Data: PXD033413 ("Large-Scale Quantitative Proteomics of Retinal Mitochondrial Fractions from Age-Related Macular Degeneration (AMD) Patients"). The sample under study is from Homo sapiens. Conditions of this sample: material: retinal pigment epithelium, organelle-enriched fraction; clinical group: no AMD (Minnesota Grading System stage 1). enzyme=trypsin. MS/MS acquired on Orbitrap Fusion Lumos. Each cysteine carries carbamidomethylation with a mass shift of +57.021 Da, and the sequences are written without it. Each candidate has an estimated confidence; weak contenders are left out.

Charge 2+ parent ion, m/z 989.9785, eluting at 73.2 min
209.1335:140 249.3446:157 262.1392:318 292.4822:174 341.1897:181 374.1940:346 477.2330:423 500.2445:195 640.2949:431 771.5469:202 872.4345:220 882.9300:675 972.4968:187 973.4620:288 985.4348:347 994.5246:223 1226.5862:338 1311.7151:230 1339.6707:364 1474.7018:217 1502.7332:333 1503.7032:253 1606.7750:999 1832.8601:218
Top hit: VDERPCIDQLLYSQDK [very strong, 99%]
Elemental formula: C84H135N23O30S
Calculated monoisotopic mass: 1977.9466 Da
Bonds covered: 8 of 15
From protein: GDP-fucose protein O-fucosyltransferase 2 (POFUT2, Q9Y2G5)
Position in protein: 156-171
Taxon: Homo sapiens
Stretches of unproven order: V1-D2, E3-R4, P5-D8, Q9-L10, S13-Q14
Peak annotations:
ion	m/z
y2	262.1392
y4	477.2330
b4	500.2445
y5	640.2949
y14^2	882.9300
b8	985.4348
y8	994.5246
b10	1226.5862
b11	1339.6707
b12	1502.7332
b15	1832.8601